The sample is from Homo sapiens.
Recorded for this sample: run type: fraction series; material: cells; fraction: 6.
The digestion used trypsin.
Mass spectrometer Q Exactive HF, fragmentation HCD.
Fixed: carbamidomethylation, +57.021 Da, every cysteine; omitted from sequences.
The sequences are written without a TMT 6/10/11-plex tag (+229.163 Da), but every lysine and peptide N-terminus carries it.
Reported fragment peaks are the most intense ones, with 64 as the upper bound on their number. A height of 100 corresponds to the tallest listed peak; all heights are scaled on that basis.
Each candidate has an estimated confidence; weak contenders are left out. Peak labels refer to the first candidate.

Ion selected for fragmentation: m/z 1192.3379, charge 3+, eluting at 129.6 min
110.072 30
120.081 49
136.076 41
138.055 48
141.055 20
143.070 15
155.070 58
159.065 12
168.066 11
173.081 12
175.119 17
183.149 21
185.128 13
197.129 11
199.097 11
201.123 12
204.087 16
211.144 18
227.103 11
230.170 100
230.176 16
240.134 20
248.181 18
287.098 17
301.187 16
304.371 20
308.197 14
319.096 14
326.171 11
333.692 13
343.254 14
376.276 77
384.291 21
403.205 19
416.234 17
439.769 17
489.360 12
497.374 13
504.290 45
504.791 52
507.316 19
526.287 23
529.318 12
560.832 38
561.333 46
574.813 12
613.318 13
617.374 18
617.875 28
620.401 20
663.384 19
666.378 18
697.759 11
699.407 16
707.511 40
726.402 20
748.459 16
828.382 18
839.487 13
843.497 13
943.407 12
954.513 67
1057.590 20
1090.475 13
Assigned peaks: 376.276 -> y1 +K, 507.316 -> y2 +M, 620.401 -> y3 +I, 748.459 -> y5 +GA, 613.318 -> b3 +YYG, 726.402 -> b4 +I, 839.487 -> b5 +L, 954.513 -> b6 +D, 136.076 -> Y immonium, 230.170 -> tag ion
Rank 1: YYGILDPPLIANGLITLIEDDALNGAIMK
Probability correct: 90%
Modified residues: only the fixed ones; Molecular formula: C159[13C]8H270N34[15N]2O47S; Calculated monoisotopic mass: 3573.9774 Da; Precursor mass error: +4.0 ppm; Share of listed intensity explained: 26%; Bond coverage: 8 of 28; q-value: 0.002; Taxon: Homo sapiens; Order not fixed by the main ion series: Y1-G3, P7-N24, G25-A26